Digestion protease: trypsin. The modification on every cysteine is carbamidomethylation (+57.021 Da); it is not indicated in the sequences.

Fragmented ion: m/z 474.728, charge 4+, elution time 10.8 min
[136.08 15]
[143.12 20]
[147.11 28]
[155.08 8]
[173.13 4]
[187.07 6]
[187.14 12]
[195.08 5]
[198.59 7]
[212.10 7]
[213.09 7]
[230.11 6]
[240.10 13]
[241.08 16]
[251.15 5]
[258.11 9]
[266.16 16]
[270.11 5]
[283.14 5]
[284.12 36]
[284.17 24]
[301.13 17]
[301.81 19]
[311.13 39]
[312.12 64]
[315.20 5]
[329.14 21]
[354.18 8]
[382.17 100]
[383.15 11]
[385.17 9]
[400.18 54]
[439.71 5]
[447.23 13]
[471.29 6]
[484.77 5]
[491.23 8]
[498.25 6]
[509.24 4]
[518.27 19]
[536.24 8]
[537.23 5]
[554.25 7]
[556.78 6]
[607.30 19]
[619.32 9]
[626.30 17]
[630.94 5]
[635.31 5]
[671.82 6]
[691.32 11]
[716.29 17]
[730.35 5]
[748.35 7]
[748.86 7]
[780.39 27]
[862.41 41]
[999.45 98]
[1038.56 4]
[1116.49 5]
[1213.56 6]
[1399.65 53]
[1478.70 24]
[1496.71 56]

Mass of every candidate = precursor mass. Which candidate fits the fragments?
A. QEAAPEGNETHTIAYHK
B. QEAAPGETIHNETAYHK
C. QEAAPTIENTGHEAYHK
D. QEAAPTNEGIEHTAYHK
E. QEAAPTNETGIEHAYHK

B, peptide QEAAPGETIHNETAYHK. Matches (b and y ions) = 11 for A, 17 for B, 10 for C, 11 for D and 11 for E.

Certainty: 0.99
Peak identities:
- 382.17: b_4-H2O+
- 999.45: y_8+
- 312.12: b_3-NH3+
- 1496.71: y_13+
- 400.18: b_4+
- 1399.65: y_12+
- 862.41: y_7+
- 311.13: b_3-H2O+
- 284.12: int. PGE
- 147.11: y_1+
- 284.17: y_2+
- 1478.70: y_13-H2O+
- 329.14: b_3+
- 607.30: y_10++
- 518.27: y_4+
- 301.13: int. YH
- 241.08: b_2-NH3+
- 266.16: y_2-H2O+
- 136.08: imm(Y)
- 447.23: y_3+
- 240.10: b_2-H2O+
- 383.15: b_4-NH3+
- 691.32: y_12-H2O++
- 619.32: y_5+
- 385.17: int. PGET
- 258.11: b_2+
- 491.23: y_8-H2O++
- 536.24: b_6-H2O+
- 155.08: int. PG
- 554.25: b_6+
- 748.86: y_13++
- 230.11: a_2+
- 671.82: y_11++
- 556.78: y_9++
- 187.07: int. GE
- 730.35: y_6-H2O+
- 251.15: int. IH
- 635.31: int. PGETIH
- 537.23: b_6-NH3+
- 509.24: b_10-NH3++